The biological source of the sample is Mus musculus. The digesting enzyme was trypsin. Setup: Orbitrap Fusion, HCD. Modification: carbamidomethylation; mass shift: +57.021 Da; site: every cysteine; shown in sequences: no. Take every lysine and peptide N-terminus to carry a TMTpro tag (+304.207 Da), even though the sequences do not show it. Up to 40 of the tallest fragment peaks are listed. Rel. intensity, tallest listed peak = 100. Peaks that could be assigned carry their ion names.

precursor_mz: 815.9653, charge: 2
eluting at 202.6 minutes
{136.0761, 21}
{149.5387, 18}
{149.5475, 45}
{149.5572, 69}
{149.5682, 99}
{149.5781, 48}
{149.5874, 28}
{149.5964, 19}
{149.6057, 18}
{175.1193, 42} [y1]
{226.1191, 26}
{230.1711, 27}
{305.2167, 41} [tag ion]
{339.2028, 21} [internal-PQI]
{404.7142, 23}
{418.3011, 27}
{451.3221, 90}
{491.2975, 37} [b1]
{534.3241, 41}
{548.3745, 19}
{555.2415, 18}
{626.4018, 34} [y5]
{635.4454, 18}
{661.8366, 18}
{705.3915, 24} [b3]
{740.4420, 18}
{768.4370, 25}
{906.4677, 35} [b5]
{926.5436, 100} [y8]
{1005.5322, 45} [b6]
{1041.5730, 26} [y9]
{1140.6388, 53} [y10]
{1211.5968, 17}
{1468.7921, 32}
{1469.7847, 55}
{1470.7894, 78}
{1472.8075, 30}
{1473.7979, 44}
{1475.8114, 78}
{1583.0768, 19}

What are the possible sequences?
WVDSNVPQIIR
Conf.: secure, 99%

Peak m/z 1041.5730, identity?
At m/z 1041.5730 the ion is y9, which denotes the last 9 residues (DSNVPQIIR), charge 1+.

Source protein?
Anaphase-promoting complex subunit 1 (Anapc1, P53995), residues 1425 to 1435.

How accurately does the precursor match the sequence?
Theory gives m/z 815.9654; the error is then -0.2 ppm.

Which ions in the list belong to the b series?
b1, b3, b5 and b6.